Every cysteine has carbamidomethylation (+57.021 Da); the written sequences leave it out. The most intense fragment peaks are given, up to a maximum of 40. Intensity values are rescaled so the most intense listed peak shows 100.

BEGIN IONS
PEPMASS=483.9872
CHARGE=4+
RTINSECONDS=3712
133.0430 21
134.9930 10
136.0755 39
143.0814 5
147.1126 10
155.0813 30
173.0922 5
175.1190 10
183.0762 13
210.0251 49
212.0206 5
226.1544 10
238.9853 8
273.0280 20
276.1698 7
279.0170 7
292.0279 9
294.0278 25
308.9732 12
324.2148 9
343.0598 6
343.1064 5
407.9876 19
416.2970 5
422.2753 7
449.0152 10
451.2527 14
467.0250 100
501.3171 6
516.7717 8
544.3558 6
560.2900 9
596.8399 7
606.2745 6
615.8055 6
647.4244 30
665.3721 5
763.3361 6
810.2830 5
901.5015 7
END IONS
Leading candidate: EACDQHGPDLYPKFKK (confidence 45%) / EACDQHGPDIYPKFKK (confidence 45%)
These differ only by I and L, which have the same mass.
Peak annotations (top candidate): 133.0430 imm. C(cam); 136.0755 imm. Y; 147.1126 y1; 173.0922 a2; 183.0762 b2-H2O; 324.2148 y5^2; 343.1064 b3-H2O; 422.2753 y3; 501.3171 int. PKFK; 596.8399 y10^2; 647.4244 y5; 665.3721 y11^2

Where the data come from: The study's record names Homo sapiens and Mus musculus. Cleaved with trypsin. The instrument was Q Exactive.